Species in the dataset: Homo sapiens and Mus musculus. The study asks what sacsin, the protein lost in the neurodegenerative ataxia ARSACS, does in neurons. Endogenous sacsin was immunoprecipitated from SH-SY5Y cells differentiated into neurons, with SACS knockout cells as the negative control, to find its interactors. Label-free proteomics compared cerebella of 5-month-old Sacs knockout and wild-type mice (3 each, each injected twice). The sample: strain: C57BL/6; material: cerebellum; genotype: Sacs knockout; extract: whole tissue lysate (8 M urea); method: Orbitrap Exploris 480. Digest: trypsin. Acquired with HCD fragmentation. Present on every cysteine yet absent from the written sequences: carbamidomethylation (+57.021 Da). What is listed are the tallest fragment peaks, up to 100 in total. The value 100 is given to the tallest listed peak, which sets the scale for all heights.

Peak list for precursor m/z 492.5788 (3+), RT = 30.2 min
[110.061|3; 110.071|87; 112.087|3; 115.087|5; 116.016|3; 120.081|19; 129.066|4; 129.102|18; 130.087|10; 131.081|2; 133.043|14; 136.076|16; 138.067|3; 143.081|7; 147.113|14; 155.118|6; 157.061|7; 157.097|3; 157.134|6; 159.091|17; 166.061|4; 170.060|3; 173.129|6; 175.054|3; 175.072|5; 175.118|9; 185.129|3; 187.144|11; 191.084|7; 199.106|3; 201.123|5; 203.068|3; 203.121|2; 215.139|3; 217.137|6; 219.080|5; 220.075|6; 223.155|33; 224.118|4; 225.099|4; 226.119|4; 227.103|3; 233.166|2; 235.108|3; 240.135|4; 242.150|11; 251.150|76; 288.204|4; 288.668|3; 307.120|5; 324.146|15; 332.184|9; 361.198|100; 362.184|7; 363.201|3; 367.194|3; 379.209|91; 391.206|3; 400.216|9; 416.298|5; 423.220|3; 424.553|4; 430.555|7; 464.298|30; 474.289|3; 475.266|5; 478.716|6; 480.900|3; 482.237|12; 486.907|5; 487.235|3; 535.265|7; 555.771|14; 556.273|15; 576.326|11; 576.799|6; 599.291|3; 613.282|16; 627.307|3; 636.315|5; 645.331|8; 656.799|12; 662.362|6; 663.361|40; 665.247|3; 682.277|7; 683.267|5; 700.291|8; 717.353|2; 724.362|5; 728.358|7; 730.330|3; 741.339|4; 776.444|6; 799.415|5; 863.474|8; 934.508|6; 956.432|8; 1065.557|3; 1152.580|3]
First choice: WHSMASLSCIRK
Reliability: 99%
Modified residues: only the fixed ones
Formula: C63H102N20O17S2
Error: -1.9 ppm
Cleavages seen: 10 of 11
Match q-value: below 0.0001
Fragment assignments:
mz,ion
110.071,imm(H)
112.087,imm(R-NH3)
129.102,y1-H2O+
130.087,y1-NH3+
133.043,imm(C(cam))
147.113,y1+
159.091,imm(W)
288.668,y4++
324.146,b2+
332.184,y5++
416.298,y3+
430.555,y11+++
486.907,precursor-NH3+++
576.326,y4+
576.799,y10++
636.315,y11-H2O++
645.331,y11++
656.799,b11-NH3++
663.361,y5+
682.277,b6-H2O+
700.291,b6+
776.444,y6+
863.474,y7+
934.508,y8+
1065.557,y9+
1152.580,y10+